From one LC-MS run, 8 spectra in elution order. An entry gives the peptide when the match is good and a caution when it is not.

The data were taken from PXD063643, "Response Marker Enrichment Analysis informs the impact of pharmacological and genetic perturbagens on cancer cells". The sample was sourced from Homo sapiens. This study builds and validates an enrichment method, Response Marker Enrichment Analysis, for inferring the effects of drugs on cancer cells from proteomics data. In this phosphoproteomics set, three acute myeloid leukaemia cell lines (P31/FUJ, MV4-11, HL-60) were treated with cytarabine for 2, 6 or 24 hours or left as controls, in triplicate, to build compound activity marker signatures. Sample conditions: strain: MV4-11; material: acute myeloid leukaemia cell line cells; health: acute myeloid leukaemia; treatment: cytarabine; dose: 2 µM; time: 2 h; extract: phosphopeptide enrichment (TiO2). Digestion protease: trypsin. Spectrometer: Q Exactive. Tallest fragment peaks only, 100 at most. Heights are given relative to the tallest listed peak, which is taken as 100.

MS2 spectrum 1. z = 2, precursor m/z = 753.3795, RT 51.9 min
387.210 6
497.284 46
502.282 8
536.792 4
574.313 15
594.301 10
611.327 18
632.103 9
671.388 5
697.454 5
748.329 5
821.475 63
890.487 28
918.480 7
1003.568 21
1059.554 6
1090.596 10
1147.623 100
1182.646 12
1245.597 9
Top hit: FIGSIS[+79.9663]PLNPQPR 99%
Theoretical neutral mass: 1504.7439 Da | Protein: Microtubule organization protein AKNA (AKNA, Q7Z591) | Position in protein: 311-323 | Species: Homo sapiens | Neutral mass: 1504.744 Da
Assigned peaks: 387.210 [b4-H2O], 497.284 [y4], 502.282 [y9-H3PO4(2+)], 574.313 [y11-H3PO4(2+)], 594.301 [y5-NH3], 611.327 [y5], 821.475 [y7], 890.487 [y8-H3PO4], 1003.568 [y9-H3PO4], 1090.596 [y10-H3PO4], 1147.623 [y11-H3PO4], 1245.597 [y11]

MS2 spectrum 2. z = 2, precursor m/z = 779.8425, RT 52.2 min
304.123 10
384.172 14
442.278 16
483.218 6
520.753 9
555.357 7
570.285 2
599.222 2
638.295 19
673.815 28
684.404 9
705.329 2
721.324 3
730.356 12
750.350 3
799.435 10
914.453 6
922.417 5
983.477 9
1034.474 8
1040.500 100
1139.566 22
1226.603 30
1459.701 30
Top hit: SFSVGS[+79.9663]DDELGPIR 98%
Theoretical neutral mass: 1557.6712 Da | Protein: Rho GTPase-activating protein 35 (ARHGAP35, Q9NRY4) | Position in protein: 1174-1187 | Species: Homo sapiens | Neutral mass: 1557.670 Da | Specificity: one end was not made by the enzyme
Assigned peaks: 304.123 [b3-H2O], 442.278 [y4], 520.753 [y10-H3PO4(2+)], 555.357 [y5], 570.285 [y11-H3PO4(2+)], 684.404 [y6], 799.435 [y7], 914.453 [y8], 983.477 [y9-H3PO4], 1040.500 [y10-H3PO4], 1139.566 [y11-H3PO4], 1226.603 [y12-H3PO4]

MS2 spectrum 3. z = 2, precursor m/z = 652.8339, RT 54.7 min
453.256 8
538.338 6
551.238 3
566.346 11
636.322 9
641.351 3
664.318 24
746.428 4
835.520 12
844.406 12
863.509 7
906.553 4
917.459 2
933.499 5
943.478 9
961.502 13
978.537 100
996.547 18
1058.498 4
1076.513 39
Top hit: RLS[+79.9663]NLPTVDPI 90%
Theoretical neutral mass: 1303.6537 Da | Protein: Protein polybromo-1 (PBRM1, Q86U86) | Position in protein: 37-47 | Species: Homo sapiens | Neutral mass: 1303.653 Da | Specificity: one end was not made by the enzyme
Assigned peaks: 453.256 [b4-H3PO4], 551.238 [b4], 566.346 [b5-H3PO4], 636.322 [a5], 641.351 [y6], 664.318 [b5], 844.406 [b7-H2O], 863.509 [b8-H3PO4], 943.478 [b8-H2O], 978.537 [b9-H3PO4], 1058.498 [b9-H2O], 1076.513 [b9]

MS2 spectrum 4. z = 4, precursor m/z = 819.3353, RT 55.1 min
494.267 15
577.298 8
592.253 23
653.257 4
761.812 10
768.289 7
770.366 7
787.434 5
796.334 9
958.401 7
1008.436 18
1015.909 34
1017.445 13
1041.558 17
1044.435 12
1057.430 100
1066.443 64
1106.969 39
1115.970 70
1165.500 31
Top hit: AKS[+79.9663]PQPPVEEEDEHFDDTVVC[+57.0215]LDTYNC[+57.0215] 90%
Theoretical neutral mass: 3273.3156 Da | Protein: Heterogeneous nuclear ribonucleoprotein U (HNRNPU, Q00839) | Position in protein: 269-295 | Species: Homo sapiens | Neutral mass: 3273.312 Da | Specificity: one end was not made by the enzyme
Assigned peaks: 592.253 [b5], 768.289 [y6-NH3], 958.401 [b16(2+)], 1015.909 [b17(2+)], 1017.445 [b18-H3PO4(2+)], 1057.430 [b18-H2O(2+)], 1066.443 [b18(2+)], 1106.969 [b19-H2O(2+)], 1115.970 [b19(2+)], 1165.500 [b20(2+)]

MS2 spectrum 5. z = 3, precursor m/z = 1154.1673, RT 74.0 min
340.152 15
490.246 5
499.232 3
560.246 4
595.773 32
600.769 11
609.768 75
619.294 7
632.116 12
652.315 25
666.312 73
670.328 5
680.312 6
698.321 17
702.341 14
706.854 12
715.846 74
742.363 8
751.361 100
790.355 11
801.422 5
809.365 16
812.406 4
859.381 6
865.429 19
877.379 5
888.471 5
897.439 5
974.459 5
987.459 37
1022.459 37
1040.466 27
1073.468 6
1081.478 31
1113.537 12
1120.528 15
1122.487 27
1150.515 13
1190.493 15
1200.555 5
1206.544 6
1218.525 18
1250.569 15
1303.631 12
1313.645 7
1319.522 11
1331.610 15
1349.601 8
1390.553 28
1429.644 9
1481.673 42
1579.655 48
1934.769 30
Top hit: C[+57.0215]PVFAFQSSDTESDELSEVLQDS[+79.9663]C[+57.0215]FLQIK with an M+1 precursor 45%; or FASGNTVADGYSSSDSFTSDPEQIGS[+79.9663]NVTRQR 15%; or C[+57.0215]PVFAFQ[+0.9840]SSDTESDELSEVLQDS[+79.9663]C[+57.0215]FLQIK 10%
Neutral mass: 3459.480 Da (M+1 peak)
Assigned peaks for the leading candidate: 600.769 [y9-H2O(2+)], 609.768 [y9(2+)], 666.312 [y10(2+)], 715.846 [y11(2+)], 1218.525 [y9], 1331.610 [y10]

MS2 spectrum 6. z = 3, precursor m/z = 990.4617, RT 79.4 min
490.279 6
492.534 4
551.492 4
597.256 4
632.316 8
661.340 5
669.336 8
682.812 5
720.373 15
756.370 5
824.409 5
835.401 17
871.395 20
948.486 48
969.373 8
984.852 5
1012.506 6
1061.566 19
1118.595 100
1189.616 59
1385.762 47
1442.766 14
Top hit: TQLAS[+79.9663]WSDPTEETGPVAGILDTETLEK with an M+1 precursor 35%; or T[+79.9663]QLASWSDPTEETGPVAGILDTETLEK with an M+1 precursor 30%; or TQLASWS[+79.9663]DPTEETGPVAGILDTETLEK with an M+1 precursor 25%
The fragments leave the site open.
Protein: Plectin (PLEC, Q15149) | Position in protein: 4402-4428 | Species: Homo sapiens | Neutral mass: 2968.363 Da (M+1 peak)
Assigned peaks for the leading candidate: 490.279 [y4], 669.336 [b6-H3PO4], 720.373 [y6], 756.370 [b7-H3PO4], 835.401 [y7], 871.395 [b8-H3PO4], 948.486 [y8], 969.373 [b8], 1061.566 [y9], 1118.595 [y10], 1189.616 [y11], 1385.762 [y13], 1442.766 [y14]

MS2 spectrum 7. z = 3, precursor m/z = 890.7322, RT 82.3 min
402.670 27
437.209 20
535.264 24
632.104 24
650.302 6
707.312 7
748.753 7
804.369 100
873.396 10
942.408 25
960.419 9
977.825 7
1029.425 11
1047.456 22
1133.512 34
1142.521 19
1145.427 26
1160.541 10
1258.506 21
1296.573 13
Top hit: SESGGLGVSM[+15.9949]VEYVLSSS[+79.9663]PGDSC[+57.0215]LR with an M+1 precursor 80%; or SESGGLGVSM[+15.9949]VEYVLSS[+79.9663]SPGDSC[+57.0215]LR with an M+1 precursor 5%
The fragments leave the site open.
Protein: Pumilio homolog 1 (PUM1, Q14671) | Position in protein: 212-236 | Species: Homo sapiens | Neutral mass: 2669.175 Da (M+1 peak)
Assigned peaks for the leading candidate: 535.264 [y4], 707.312 [y6], 804.369 [y7], 873.396 [y8-H3PO4], 960.419 [y9-H3PO4], 1047.456 [y10-H3PO4], 1145.427 [y10], 1160.541 [y11-H3PO4], 1258.506 [y11]

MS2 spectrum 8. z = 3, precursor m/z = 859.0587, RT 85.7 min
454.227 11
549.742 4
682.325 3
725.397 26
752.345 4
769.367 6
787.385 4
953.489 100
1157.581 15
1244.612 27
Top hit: QTEVETVM[+15.9949]S[+79.9663]EVSGFPMPQLDPR with an M+2 precursor 35%; or QTEVET[+79.9663]VM[+15.9949]SEVSGFPMPQLDPR with an M+2 precursor 10%; or QT[+79.9663]EVETVM[+15.9949]SEVSGFPMPQLDPR with an M+2 precursor 10%
The fragments leave the site open.
Neutral mass: 2574.154 Da (M+2 peak)
Assigned peaks for the leading candidate: 454.227 [internal-PQLD], 682.325 [internal-PMPQLD], 725.397 [y6], 769.367 [b7-H2O], 787.385 [b7], 953.489 [y8], 1157.581 [y10], 1244.612 [y11]